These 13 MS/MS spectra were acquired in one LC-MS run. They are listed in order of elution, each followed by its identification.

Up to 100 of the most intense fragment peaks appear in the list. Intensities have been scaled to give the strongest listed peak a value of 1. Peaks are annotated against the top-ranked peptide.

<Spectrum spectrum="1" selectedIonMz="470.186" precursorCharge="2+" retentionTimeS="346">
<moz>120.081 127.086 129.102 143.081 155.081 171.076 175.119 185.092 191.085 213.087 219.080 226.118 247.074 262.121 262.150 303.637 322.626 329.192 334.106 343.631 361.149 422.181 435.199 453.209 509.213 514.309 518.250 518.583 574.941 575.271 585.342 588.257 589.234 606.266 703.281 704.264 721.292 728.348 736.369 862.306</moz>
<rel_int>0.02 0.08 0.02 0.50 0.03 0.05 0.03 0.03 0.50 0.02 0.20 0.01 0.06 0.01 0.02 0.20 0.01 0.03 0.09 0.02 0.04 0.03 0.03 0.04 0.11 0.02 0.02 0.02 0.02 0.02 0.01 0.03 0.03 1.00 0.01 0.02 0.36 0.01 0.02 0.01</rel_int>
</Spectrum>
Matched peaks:
175.12	y1
185.09	internal PS
191.09	a2
213.09	internal DP
219.08	b2
247.07	internal MD
262.15	y2
303.64	y5++
334.11	b3
361.15	y6++
422.18	y3
509.21	y4
588.26	y5-H2O
589.23	y5-NH3
606.27	y5
703.28	y6-H2O
704.26	y6-NH3
721.29	y6
ID: SMDPSC(cam)SR, 99%

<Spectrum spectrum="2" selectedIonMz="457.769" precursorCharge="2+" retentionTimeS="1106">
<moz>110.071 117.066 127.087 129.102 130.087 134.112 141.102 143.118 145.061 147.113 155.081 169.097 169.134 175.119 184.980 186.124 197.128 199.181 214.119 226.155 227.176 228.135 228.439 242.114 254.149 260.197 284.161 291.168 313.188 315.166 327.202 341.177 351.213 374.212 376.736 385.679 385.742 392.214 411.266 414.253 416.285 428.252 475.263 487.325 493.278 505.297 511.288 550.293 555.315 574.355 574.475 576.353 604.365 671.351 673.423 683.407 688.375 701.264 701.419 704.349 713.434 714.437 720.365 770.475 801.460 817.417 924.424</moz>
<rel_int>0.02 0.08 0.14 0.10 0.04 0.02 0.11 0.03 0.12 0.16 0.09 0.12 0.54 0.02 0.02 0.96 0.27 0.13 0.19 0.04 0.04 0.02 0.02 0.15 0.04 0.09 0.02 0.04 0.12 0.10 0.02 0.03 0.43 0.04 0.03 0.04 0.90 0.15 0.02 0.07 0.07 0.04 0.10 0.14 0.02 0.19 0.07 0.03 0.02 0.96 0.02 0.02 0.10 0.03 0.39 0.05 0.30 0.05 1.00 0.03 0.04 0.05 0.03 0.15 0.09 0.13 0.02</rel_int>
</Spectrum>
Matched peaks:
117.07	a2
129.10	y1-H2O
130.09	y1-NH3
145.06	b2
147.11	y1
214.12	a3
228.14	internal AGV
242.11	b3
254.15	internal GPV
260.20	y2
284.16	internal PVS
313.19	a4
315.17	internal VSAG
341.18	b4
376.74	y8-H2O++
385.74	y8++
414.25	y9++
416.29	y4
487.33	y5
511.29	internal PVSAGV
574.36	y6
673.42	y7
770.48	y8
ID: SGPVSAGVIK, 99%

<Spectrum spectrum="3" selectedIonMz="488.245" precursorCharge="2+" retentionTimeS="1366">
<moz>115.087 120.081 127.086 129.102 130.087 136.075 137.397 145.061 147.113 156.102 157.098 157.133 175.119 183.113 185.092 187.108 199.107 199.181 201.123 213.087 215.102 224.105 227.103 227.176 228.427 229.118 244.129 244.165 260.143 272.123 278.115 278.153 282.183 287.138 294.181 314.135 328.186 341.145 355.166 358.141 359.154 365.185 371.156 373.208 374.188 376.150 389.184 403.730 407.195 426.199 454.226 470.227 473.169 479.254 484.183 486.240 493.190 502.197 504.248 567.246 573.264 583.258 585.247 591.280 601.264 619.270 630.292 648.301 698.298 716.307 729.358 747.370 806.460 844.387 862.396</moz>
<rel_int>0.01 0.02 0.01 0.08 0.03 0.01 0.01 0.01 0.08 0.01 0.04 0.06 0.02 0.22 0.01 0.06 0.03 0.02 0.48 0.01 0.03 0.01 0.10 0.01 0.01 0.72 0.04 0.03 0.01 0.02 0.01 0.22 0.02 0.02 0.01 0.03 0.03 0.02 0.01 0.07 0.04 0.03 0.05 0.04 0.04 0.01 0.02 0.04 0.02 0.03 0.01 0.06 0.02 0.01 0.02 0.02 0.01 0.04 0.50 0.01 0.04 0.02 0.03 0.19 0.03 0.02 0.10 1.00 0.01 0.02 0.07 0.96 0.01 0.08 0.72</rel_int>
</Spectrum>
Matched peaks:
129.10	y1-H2O
130.09	y1-NH3
145.06	internal GS
147.11	y1
157.10	internal VG
185.09	internal SP
187.11	internal DV-CO
199.11	internal PE-CO
201.12	a2
215.10	internal DV
227.10	internal PE
229.12	b2
244.13	internal VGS
260.14	y2-H2O
272.12	internal DVG
278.15	y2
287.14	y5-H2O++
314.14	internal SPE
328.19	b3
358.14	internal PEM
359.15	internal DVGS
365.19	y7-H2O++
371.16	internal GSPE
374.19	y7++
389.18	y3-H2O
407.20	y3
454.23	b5-H2O
486.24	y4-H2O
504.25	y4
573.26	y5-H2O
591.28	y5
630.29	y6-H2O
648.30	y6
729.36	y7-H2O
747.37	y7
844.39	y8-H2O
862.40	y8
ID: LDVGSPEMK, 99%

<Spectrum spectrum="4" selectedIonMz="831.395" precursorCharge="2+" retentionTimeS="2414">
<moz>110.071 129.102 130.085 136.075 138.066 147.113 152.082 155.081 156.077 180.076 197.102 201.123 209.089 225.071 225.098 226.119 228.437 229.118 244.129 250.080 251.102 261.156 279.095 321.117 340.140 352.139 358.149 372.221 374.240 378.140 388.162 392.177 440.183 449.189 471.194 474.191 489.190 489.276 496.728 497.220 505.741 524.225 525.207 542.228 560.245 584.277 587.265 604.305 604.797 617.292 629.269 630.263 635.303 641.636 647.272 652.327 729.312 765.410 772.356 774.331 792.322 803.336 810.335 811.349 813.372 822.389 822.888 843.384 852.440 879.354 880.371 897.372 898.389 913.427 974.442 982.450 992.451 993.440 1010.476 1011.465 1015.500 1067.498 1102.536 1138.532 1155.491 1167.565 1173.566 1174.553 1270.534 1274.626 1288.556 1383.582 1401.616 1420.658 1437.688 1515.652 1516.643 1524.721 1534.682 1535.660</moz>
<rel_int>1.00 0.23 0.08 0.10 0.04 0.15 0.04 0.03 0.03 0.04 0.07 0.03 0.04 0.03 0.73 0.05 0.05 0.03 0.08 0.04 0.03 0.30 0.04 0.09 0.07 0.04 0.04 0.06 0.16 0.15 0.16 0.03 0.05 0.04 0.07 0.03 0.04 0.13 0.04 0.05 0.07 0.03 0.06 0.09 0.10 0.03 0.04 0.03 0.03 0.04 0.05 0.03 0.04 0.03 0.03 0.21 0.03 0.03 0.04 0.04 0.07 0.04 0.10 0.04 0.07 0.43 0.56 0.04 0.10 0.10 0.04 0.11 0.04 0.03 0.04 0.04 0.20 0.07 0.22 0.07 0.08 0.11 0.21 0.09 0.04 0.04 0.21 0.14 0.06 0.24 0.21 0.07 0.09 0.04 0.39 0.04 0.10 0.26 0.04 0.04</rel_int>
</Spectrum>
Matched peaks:
110.07	H immonium
129.10	y1-H2O
130.09	y1-NH3
136.08	Y immonium
147.11	y1
197.10	a2
201.12	internal SI
225.10	b2
229.12	internal DL
244.13	y2-NH3
251.10	internal SY
261.16	y2
279.10	internal YD
374.24	y3
388.16	b3
440.18	b8-H2O++
449.19	b8++
471.19	b4-H2O
489.28	y4
496.73	b9-H2O++
505.74	b9++
542.23	b5-H2O
560.25	b5
587.27	b10++
629.27	b6-H2O
635.30	y5-NH3
647.27	b6
652.33	y5
765.41	y6
792.32	b7-H2O
810.34	b7
822.39	p-H2O++
822.89	p-NH3++
852.44	y7
879.35	b8-H2O
897.37	b8
992.45	b9-H2O
1010.48	b9
1015.50	y8
1102.54	y9
1155.49	b10-H2O
1173.57	y10
1270.53	b11-H2O
1274.63	y11
1288.56	b11
1401.62	b12
1420.66	y12-NH3
1437.69	y12
1515.65	b13
1524.72	y13
ID: HSYTASYSIYDLNK, 99%

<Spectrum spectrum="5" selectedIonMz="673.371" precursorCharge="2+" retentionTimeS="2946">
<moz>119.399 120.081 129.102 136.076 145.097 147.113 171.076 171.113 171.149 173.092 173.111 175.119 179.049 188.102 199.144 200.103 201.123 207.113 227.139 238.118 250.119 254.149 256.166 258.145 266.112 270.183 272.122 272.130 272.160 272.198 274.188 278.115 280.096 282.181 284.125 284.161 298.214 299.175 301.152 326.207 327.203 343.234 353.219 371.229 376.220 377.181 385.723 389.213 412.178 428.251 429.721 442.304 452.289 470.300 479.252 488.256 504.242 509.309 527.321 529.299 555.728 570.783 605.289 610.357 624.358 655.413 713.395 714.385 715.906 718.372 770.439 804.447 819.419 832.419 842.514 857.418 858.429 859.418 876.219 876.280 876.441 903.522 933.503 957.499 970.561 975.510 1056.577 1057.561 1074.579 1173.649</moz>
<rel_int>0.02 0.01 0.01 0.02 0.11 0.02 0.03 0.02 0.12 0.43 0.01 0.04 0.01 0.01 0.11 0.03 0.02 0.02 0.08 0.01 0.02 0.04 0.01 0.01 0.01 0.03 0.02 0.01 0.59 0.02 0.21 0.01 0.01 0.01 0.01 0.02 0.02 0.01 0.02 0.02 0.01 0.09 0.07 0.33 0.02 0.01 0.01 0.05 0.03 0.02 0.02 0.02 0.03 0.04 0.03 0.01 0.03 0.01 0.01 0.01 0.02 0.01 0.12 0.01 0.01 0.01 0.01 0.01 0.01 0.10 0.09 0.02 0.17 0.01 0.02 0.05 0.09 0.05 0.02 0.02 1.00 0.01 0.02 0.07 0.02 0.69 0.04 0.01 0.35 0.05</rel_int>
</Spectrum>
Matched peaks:
145.10	a2
171.11	internal AV
171.15	internal VV-CO
173.09	b2
175.12	y1
199.14	internal VV
254.15	b3-H2O
256.17	internal VVG
258.15	internal VGT
270.18	internal AVV
272.16	b3
274.19	y2
298.21	internal VVV
343.23	a4
353.22	b4-H2O
371.23	b4
389.21	y3
429.72	y8-H2O++
442.30	a5
452.29	b5-H2O
470.30	b5
479.25	y9-H2O++
488.26	y9++
504.24	y4
509.31	b6-H2O
527.32	b6
605.29	y5
610.36	b7-H2O
718.37	y6
819.42	y7
858.43	y8-H2O
859.42	y8-NH3
876.44	y8
957.50	y9-H2O
975.51	y9
1056.58	y10-H2O
1057.56	y10-NH3
1074.58	y10
1173.65	y11
ID: TAVVVGTITDDVR, 99%

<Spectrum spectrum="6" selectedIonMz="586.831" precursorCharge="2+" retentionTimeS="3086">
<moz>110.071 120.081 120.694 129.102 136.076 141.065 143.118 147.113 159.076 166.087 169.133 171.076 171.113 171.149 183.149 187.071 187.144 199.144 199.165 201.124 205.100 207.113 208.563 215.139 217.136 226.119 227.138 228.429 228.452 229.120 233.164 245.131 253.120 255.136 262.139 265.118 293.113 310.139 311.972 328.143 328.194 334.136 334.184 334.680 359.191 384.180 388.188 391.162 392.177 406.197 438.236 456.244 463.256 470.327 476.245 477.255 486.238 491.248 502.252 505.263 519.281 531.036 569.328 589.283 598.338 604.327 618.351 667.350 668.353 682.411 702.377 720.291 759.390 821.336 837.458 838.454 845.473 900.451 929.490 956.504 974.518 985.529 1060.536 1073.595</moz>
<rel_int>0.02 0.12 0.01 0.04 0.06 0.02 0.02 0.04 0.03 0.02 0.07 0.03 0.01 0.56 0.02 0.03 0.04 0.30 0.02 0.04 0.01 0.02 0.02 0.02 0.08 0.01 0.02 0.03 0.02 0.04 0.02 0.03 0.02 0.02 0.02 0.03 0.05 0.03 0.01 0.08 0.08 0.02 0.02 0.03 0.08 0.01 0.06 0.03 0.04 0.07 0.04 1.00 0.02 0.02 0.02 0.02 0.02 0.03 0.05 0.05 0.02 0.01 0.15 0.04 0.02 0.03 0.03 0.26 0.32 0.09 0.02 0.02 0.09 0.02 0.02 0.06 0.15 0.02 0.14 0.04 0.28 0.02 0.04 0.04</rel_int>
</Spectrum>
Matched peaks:
129.10	y1-H2O
136.08	Y immonium
147.11	y1
171.15	a2
199.14	b2
201.12	internal VE-CO
229.12	internal VE
262.14	y2
265.12	internal EY-CO
293.11	internal EY
310.14	internal PPD
359.19	y3
388.19	internal EYL-H2O
406.20	internal EYL
438.24	y4-H2O
456.24	y4
463.26	a4
491.25	b4
505.26	internal VEYL
519.28	internal EYLL
569.33	y5
604.33	b5
682.41	y6
845.47	y7
956.50	y8-H2O
974.52	y8
1073.60	y9
ID: VVEYLLPPDK, 99%

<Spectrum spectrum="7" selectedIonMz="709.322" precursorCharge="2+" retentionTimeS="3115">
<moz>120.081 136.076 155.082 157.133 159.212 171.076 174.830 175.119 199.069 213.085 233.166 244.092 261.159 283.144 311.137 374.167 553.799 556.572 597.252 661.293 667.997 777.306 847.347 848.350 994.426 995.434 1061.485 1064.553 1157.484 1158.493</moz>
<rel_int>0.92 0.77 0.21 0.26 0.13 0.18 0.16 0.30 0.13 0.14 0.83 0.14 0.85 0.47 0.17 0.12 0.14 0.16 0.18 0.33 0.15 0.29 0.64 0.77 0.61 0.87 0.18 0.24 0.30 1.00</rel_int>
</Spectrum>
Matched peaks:
120.08	F immonium
136.08	Y immonium
175.12	y1
233.17	a2
244.09	internal EN
261.16	b2
283.14	internal FY-CO
311.14	internal FY
661.29	y5
847.35	y7
994.43	y8
1157.48	y9
ID: LFYFADENNER, 99%

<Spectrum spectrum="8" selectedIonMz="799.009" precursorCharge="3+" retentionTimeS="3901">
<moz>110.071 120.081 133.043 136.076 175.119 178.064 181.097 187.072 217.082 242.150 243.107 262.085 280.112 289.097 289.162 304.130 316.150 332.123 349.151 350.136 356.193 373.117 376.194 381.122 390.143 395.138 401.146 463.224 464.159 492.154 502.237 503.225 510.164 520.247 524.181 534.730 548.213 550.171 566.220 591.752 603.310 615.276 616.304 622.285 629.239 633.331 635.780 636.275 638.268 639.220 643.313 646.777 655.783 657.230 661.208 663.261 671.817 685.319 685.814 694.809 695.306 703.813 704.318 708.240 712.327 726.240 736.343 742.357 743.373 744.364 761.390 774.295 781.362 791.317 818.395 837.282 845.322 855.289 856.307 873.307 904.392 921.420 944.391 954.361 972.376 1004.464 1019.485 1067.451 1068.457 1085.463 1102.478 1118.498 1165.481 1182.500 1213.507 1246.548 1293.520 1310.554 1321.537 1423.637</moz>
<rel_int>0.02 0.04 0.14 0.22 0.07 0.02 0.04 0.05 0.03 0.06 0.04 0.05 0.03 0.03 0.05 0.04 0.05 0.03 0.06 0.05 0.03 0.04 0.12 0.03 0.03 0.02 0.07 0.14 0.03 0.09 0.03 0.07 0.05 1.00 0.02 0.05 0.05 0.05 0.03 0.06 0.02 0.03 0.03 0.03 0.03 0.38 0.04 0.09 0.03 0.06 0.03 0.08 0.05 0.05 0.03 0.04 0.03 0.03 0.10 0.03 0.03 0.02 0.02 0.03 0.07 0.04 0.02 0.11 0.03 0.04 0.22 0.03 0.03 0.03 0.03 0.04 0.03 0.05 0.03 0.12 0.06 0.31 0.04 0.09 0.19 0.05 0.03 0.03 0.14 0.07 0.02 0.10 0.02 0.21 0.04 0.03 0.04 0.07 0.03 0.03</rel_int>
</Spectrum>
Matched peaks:
120.08	F immonium
133.04	C(cam) immonium
136.08	Y immonium
175.12	y1
187.07	b2
217.08	internal SE
242.15	internal LQ
243.11	internal QN
262.09	internal NM(ox)
289.10	internal C(cam)Q
289.16	y2
316.15	internal SEV
332.12	b3-H2O
350.14	b3
356.19	internal LQN
376.19	y3
381.12	internal GYC(cam)
390.14	internal QNM(ox)
395.14	internal C(cam)FS
463.22	y4
492.15	b4-H2O
502.24	y5-H2O
503.23	y5-NH3
510.16	b4
520.25	y5
524.18	internal C(cam)FSE
534.73	y9++
550.17	internal QNM(ox)C(cam)
591.75	y10++
616.30	y6-NH3
629.24	a5
633.33	y6
639.22	b5-H2O
646.78	y11-H2O++
655.78	y11++
657.23	b5
703.81	y12-NH3++
704.32	y12-NH3++ isotope
712.33	y12++
743.37	y7-H2O
744.36	y7-NH3
761.39	y7
855.29	b7-H2O
873.31	b7
904.39	y8-NH3
921.42	y8
954.36	b8-H2O
972.38	b8
1004.46	y9-CH4SO
1067.45	b9-H2O
1068.46	y9
1085.46	b9
1118.50	y10-CH4SO
1165.48	y10-NH3
1182.50	y10
1213.51	b10
1293.52	y11-NH3
1310.55	y11
1423.64	y12
ID: EGYC(cam)FSEVLQNM(ox)C(cam)QIGSSNR, 99%

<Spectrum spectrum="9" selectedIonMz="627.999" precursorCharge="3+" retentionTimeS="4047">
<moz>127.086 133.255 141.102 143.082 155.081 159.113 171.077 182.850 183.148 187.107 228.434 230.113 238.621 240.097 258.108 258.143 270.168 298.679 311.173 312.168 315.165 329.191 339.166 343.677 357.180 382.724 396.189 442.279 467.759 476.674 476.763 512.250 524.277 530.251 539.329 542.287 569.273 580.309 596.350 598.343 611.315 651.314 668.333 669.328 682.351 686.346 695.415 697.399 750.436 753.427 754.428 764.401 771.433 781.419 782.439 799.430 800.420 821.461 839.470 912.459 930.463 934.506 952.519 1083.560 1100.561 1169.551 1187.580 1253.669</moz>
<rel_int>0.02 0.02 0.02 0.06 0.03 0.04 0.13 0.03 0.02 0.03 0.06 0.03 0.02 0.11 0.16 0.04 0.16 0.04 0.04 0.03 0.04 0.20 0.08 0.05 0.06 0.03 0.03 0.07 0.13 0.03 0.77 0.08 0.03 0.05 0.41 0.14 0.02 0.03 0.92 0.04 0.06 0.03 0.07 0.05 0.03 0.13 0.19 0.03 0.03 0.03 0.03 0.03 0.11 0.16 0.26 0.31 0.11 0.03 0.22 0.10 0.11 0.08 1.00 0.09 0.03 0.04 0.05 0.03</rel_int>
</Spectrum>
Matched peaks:
127.09	internal GP-CO
143.08	internal P(ox)G-CO
155.08	internal GP
159.11	internal SV-CO
171.08	internal P(ox)G
187.11	internal SV
240.10	internal P(ox)GS-H2O
258.11	internal P(ox)GS
258.14	b3
270.17	y5++
298.68	y6++
312.17	y3-NH3
315.17	b4
329.19	y3
382.72	y8-H2O++
442.28	y4
467.76	y10-H2O++
476.76	y10++
512.25	b6-H2O
530.25	b6
539.33	y5
542.29	y11++
596.35	y6
611.32	b7-H2O
668.33	b8-H2O
669.33	b8-NH3
686.35	b8
695.42	y7
771.43	a9
781.42	b9-H2O
782.44	y8
799.43	b9
821.46	y9-H2O
839.47	y9
912.46	b10-H2O
930.46	b10
934.51	y10-H2O
952.52	y10
1083.56	y11
1100.56	b12
1169.55	b13-H2O
1187.58	b13
1253.67	y13
ID: SGLGSQVGLMP(ox)GSVGPIGPR, 99%

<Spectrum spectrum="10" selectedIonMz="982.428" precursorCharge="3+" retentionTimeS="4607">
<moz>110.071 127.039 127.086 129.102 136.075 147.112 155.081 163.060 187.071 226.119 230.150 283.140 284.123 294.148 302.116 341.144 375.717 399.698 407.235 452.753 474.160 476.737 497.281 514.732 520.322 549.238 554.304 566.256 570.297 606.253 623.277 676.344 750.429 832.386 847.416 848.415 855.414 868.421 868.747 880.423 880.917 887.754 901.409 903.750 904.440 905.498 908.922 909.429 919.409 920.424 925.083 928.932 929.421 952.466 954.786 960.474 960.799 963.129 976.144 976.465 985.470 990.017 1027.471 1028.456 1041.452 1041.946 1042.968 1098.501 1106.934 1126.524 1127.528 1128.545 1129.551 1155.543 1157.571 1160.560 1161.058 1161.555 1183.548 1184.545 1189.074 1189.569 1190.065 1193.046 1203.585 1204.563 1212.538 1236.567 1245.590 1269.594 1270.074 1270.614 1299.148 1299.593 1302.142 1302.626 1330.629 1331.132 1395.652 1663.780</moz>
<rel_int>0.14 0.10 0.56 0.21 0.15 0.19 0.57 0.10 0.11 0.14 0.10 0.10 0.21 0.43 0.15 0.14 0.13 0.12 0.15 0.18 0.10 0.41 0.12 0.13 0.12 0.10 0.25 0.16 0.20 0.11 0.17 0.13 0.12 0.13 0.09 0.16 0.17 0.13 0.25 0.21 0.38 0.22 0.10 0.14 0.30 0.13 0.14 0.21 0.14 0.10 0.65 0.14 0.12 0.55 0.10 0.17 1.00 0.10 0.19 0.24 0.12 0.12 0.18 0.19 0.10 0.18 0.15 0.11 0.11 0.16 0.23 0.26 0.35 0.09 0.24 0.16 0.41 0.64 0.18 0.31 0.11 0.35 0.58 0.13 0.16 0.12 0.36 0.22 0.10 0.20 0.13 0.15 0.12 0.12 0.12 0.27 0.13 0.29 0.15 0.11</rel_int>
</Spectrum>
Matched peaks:
110.07	H immonium
129.10	y1-H2O
147.11	y1
474.16	b5
676.34	y5
920.42	y14-NH3++
925.08	y22+++
928.93	y14++
976.47	y15-H2O++
985.47	y15++
1042.97	y16++
1184.55	y18-NH3++
1193.05	y18++
1203.59	y9
1236.57	y19++
ID: GDPGM(ox)SWNDINC(cam)EHLNNWIC(cam)QIQK, 90%

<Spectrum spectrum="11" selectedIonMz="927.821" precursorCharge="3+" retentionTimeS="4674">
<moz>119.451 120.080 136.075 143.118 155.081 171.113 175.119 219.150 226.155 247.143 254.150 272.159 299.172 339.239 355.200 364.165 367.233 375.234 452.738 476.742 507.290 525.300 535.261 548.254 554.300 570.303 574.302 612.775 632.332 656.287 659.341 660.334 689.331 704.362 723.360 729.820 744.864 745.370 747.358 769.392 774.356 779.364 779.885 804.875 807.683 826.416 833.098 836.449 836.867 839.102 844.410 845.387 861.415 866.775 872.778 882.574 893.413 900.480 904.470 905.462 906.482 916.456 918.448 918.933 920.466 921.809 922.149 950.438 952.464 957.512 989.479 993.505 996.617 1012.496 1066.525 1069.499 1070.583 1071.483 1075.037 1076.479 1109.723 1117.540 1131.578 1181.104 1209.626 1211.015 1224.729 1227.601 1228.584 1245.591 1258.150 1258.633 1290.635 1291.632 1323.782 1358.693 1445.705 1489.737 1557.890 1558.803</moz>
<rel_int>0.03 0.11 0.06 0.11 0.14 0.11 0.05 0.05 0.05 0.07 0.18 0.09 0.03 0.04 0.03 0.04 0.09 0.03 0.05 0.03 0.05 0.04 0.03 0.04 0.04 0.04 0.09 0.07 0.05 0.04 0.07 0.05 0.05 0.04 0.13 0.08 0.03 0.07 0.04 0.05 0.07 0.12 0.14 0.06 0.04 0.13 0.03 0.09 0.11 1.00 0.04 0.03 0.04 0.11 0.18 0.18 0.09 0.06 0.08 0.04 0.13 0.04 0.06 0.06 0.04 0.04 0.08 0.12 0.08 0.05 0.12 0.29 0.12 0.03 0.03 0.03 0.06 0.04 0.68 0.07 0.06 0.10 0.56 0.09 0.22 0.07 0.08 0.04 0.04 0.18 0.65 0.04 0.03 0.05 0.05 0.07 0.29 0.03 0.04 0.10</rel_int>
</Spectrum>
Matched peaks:
120.08	F immonium
175.12	y1
548.25	b9++
612.78	b10++
656.29	b11++
729.82	b12++
779.36	b13++
836.87	b14++
882.57	y8
893.41	b15++
906.48	p-CH4SO+++
921.81	p-H2O+++
922.15	p-NH3+++
950.44	b16++
996.62	y9
1109.72	y10
1224.73	y11
1323.78	y12
1557.89	y14
ID: GM(ox)RPNKEEHESFVDINPLTGIILR, 90%

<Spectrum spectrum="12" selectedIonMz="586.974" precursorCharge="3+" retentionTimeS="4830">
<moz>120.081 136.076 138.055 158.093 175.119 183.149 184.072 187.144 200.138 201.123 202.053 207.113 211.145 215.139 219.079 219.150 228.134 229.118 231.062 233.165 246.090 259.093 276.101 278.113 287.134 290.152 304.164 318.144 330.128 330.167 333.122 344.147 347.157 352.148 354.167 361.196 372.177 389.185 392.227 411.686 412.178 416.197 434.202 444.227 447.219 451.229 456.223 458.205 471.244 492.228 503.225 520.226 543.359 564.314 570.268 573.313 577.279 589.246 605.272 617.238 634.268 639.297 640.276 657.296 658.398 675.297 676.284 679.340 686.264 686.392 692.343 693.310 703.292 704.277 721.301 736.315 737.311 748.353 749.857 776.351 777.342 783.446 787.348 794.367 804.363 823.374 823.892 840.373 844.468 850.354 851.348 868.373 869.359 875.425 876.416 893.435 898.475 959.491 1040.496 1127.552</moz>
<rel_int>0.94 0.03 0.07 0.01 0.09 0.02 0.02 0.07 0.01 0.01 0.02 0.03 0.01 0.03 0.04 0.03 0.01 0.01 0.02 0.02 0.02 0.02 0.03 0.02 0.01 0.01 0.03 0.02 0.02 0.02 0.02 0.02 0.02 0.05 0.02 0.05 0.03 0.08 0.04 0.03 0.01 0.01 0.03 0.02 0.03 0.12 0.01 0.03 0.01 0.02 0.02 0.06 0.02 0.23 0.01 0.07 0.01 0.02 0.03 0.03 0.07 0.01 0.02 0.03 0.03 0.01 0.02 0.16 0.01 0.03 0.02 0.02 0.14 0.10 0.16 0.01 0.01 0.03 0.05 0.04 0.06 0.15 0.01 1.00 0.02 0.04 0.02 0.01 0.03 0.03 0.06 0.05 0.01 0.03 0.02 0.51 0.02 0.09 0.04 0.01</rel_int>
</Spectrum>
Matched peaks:
136.08	Y immonium
158.09	y1-NH3
175.12	y1
259.09	b2
354.17	b3-H2O
372.18	b3
392.23	y7++
471.24	b4
573.31	y5
686.39	y6
748.35	b6
783.45	y7
898.48	y8
ID: EEIVYNLDPLNNLGR, 90%

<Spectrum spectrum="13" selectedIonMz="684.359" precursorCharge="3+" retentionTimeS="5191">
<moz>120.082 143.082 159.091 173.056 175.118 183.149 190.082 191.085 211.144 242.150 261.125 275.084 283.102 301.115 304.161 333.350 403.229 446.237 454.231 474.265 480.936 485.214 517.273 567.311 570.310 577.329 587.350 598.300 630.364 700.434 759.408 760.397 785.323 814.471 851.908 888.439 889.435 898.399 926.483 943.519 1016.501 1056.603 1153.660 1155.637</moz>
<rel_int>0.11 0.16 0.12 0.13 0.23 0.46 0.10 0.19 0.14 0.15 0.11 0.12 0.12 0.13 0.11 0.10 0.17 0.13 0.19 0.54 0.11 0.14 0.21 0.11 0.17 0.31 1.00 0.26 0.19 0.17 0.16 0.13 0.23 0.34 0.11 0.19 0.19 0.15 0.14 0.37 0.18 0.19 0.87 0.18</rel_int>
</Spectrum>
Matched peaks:
173.06	b2
175.12	y1
183.15	internal PL-CO
211.14	internal PL
283.10	b3-H2O
301.12	b3
304.16	y2
403.23	y3
454.23	internal DQPL
474.27	y4
485.21	internal PLC(cam)N
567.31	internal PIENI
577.33	y10++
587.35	y5
598.30	internal PLC(cam)NI
700.43	y6
785.32	b7
814.47	y7
898.40	b8
926.48	y8-NH3
943.52	y8
1056.60	y9
1153.66	y10
ID: GDQPLC(cam)NIPIENILAVER, 99%

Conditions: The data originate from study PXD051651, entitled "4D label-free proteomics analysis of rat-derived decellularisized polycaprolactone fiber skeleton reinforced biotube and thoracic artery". The sample analysed here came from Rattus norvegicus. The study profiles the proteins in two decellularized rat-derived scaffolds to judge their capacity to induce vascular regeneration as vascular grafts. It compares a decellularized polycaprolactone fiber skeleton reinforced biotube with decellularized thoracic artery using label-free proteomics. Experimental condition: material: decellularized polycaprolactone fiber reinforced biotube. Cleaved with trypsin. How were the spectra acquired? On Orbitrap Fusion, using HCD.